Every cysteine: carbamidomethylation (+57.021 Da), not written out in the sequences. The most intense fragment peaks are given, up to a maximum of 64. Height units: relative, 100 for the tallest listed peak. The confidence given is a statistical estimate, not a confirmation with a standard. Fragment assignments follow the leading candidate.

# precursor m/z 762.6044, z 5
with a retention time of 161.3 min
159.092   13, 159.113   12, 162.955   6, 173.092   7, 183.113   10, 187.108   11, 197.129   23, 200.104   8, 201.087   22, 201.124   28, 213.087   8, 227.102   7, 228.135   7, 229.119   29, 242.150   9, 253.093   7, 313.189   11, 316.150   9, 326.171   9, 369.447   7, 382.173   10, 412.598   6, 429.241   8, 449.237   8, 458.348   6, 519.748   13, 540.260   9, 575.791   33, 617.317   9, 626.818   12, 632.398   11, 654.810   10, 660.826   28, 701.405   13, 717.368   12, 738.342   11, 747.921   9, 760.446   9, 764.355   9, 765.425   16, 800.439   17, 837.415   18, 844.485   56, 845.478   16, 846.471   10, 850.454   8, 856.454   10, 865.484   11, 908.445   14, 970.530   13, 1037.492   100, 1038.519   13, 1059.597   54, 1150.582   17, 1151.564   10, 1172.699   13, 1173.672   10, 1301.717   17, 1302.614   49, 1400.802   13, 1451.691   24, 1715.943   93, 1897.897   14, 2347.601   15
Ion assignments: 632.398 y6+ | 844.485 y8+ | 1059.597 y10+ | 1172.699 y11+ | 1301.717 y12+ | 1400.802 y13+ | 765.425 y14++ | 1715.943 y16+ | 738.342 b6+ | 837.415 b7+ | 908.445 b8+ | 1037.492 b9+ | 1150.582 b10+ | 575.791 b10++ | 201.124 y4-NH3++ | 970.530 y18-NH3++ | 617.317 b11-H2O++ | 660.826 b12-H2O++ | 1451.691 b13-H2O+ | 1038.519 b19-H2O++ | 159.113 int(SV-CO) | 173.092 int(AE-CO) | 187.108 int(SV) | 200.104 int(QA) | 201.087 int(AE) | 213.087 int(PD) | 229.119 int(EV) | 242.150 int(IQ) | 253.093 int(HD) | 313.189 int(IQA) | 316.150 int(SVE) | 326.171 int(PDL)
Possible sequences: {"KVHDEEVAELTSMIQAAQISVEVELSKPDLTSALK": "90%"}
Chemical formula: C165H278N42O58S
Monoisotopic mass: 3807.9816 Da
Bond coverage: 13 of 34
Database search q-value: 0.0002

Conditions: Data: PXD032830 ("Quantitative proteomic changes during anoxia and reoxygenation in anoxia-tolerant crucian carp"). The sample: organism: Carassius carassius. Cleaved with trypsin. Source instrument: Q Exactive.